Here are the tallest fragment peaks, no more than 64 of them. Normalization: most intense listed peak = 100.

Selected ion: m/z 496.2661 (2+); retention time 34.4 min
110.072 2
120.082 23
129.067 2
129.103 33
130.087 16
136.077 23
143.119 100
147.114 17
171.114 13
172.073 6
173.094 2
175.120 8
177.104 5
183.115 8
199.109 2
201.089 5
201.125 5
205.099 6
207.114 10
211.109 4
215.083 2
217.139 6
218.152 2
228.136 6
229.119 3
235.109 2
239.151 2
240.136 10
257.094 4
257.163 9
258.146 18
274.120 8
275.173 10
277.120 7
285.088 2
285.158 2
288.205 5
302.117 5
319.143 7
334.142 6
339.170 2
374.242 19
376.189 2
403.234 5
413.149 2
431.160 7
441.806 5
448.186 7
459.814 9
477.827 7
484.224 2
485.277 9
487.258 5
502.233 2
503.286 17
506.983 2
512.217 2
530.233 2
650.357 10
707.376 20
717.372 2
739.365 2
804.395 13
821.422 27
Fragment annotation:
147.114,y1 +K
275.173,y2 +Q
374.242,y3 +V
503.286,y4 +E
650.357,y5 +F
707.376,y6 +G
821.422,y7 +N
171.114,b2 +GI
285.158,b3 +N
129.103,y1-H2O
130.087,y1-NH3
258.146,y2-NH3
485.277,y4-H2O
804.395,y7-NH3
143.119,a2
257.163,a3
487.258,precursor-H2O^2+
172.073,NG internal
177.104,GF-CO internal
201.125,EV-CO internal
205.099,GF internal
211.109,EV-H2O internal
228.136,IN internal
229.119,EV internal
277.120,FE internal
319.143,NGF internal
334.142,GFE internal
376.189,FEV internal
448.186,NGFE internal
120.082,F immonium
Proposed sequence: GINGFEVQK
Reliability: very high, 99%
Source protein: tRNA wybutosine-synthesizing protein 3 homolog (TYW3, Q6IPR3) | Location: 59-67 | Taxon: Homo sapiens | Observed mass: 990.518 Da | Order taken from the database: G1-I2

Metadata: The biological source of the sample is Homo sapiens. The protein sample was treated with trypsin for digestion. Method used for fragmentation: HCD.